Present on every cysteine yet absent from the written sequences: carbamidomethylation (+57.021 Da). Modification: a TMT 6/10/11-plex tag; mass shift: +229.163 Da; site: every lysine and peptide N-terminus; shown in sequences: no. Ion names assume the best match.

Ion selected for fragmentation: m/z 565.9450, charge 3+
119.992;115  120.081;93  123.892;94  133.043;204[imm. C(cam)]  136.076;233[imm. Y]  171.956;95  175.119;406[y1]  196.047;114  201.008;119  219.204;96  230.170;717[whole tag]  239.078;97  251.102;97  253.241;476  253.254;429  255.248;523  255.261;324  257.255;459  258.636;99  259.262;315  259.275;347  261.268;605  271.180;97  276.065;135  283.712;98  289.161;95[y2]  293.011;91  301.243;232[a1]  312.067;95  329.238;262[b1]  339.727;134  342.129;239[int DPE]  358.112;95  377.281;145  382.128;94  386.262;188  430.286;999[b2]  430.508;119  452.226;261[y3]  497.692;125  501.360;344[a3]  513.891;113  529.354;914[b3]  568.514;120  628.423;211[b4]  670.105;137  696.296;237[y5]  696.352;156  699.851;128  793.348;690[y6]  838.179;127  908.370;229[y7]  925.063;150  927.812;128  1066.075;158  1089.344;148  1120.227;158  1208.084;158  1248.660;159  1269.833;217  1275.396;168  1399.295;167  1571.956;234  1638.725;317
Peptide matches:
- VTVVCDPEDYNR - 99%
PTMs: only the fixed ones
Chemical formula: C69[13C]4H115N18[15N]O25S
Backbone bonds with an ion: 10 of 11
Organism: Mytilus galloprovincialis

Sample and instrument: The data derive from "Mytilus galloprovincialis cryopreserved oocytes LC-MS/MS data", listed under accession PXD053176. Source organism: Mytilus galloprovincialis. Recorded for this sample: material: oocytes; multiplexed conditions: seawater control, DMSO 1.5 M, ethylene glycol 1.5 M, each cryoprotectant with flash freezing or monitored slow freezing; fraction: 2. Digested with trypsin. The mass spectrometer was LTQ Orbitrap Elite.